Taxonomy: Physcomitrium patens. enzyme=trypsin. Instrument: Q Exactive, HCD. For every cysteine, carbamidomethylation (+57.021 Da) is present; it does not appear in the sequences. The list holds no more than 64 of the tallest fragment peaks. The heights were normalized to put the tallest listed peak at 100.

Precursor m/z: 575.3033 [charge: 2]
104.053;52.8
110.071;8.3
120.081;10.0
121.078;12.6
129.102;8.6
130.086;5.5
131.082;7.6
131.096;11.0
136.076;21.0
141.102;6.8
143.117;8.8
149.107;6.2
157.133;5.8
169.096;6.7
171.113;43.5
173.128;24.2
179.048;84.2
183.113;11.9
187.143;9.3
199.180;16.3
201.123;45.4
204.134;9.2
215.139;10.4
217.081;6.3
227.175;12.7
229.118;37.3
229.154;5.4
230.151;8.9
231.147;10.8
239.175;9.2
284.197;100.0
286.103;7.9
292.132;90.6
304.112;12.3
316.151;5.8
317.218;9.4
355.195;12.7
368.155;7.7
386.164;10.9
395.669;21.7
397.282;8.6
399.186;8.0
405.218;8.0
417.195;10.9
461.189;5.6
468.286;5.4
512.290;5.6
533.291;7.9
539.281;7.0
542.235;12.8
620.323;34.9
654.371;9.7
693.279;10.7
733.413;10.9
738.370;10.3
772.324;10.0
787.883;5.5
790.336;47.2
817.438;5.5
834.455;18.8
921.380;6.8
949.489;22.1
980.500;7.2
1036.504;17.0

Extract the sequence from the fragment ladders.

Precursor (2+) at m/z 575.3033: neutral mass 1148.592 Da.

y series (read from the C-terminus; start 19.018, water plus a proton):
y2 204.134: +185.116 = a mass that would fit G + K
y3 317.218: +113.084 = L/I
y5 533.291: +216.073 = a mass that would fit D + T, or E + S
y6 620.323: +87.032 = S
y7 733.413: +113.090 = L/I
y8 834.455: +101.042 = T
y9 949.489: +115.034 = D
y10 1036.504: +87.015 = S
Gap from the last y ion to MH+: 113.10 = L/I

With a proton (1.007) as the starting point, the b ladder from the N-terminus reads:
b2 201.123: +200.116 = a mass that would fit L/I + S, or T + V
b3 316.151: +115.028 = D
b4 417.195: +101.044 = T

These singly charged ions give only part of the sequence: LSDTLS<gap 216.073>L<gap 185.116>. Read L as L or I.

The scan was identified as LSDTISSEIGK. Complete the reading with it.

216.073: SE, 216.075 by calculation
185.116: GK, 185.116 by calculation
Its calculated mass is 1148.592 Da, and the precursor gives 1148.592.

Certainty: confident
Ion assignments: [(129.10, "y1-H2O"), (130.09, "y1-NH3"), (173.13, "a2"), (183.11, "b2-H2O"), (201.12, "b2"), (204.13, "y2"), (286.10, "internal SDT-H2O"), (304.11, "internal SDT"), (316.15, "b3"), (317.22, "y3"), (399.19, "b4-H2O"), (417.20, "b4"), (533.29, "y5"), (620.32, "y6"), (733.41, "y7"), (834.46, "y8"), (949.49, "y9"), (1036.50, "y10")]